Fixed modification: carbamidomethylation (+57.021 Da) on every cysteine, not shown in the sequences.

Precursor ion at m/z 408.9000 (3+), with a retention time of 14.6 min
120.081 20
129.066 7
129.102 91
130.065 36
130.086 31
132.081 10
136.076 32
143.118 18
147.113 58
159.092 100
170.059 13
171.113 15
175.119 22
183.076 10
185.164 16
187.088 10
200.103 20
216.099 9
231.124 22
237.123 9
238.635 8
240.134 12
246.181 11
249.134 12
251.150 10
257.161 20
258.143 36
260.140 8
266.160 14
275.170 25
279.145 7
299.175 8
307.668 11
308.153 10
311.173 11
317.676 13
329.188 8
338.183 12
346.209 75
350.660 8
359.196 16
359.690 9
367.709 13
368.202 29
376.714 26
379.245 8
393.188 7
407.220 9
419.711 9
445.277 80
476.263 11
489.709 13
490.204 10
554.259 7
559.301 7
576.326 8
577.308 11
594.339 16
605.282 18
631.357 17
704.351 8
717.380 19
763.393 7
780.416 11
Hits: {"KHINTWVAQK": "secure, 99%"}
Modified residues: none
Formula: C56H89N17O14
Calculated mass: 1223.6775 Da
Error: +0.6 ppm
Explained intensity: 58%
Bond coverage: 7 of 9
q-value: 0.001
Annotation: 159.092 -> Imm-W, 129.102 -> y(1)-H2O, 445.277 -> y(4), 346.209 -> y(3), 147.113 -> y(1), 258.143 -> y(2)-NH3, 130.086 -> y(1)-NH3, 275.170 -> y(2), 200.103 -> int(AQ), 257.161 -> y(2)-H2O, 143.118 -> int(VA-CO), 631.357 -> y(5), 594.339 -> b(5), 171.113 -> int(VA), 266.160 -> b(2), 249.134 -> b(2)-NH3, 307.668 -> y(5)-NH3²⁺, 577.308 -> b(5)-NH3, 476.263 -> b(4)-NH3, 780.416 -> b(6), 251.150 -> int(HI), 216.099 -> int(NT), 576.326 -> b(5)-H2O, 379.245 -> b(3), 238.635 -> b(4)-NH3²⁺, 763.393 -> b(6)-NH3

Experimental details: Protease used: trypsin. Fragment spectra were generated by HCD and measured on Q Exactive HF.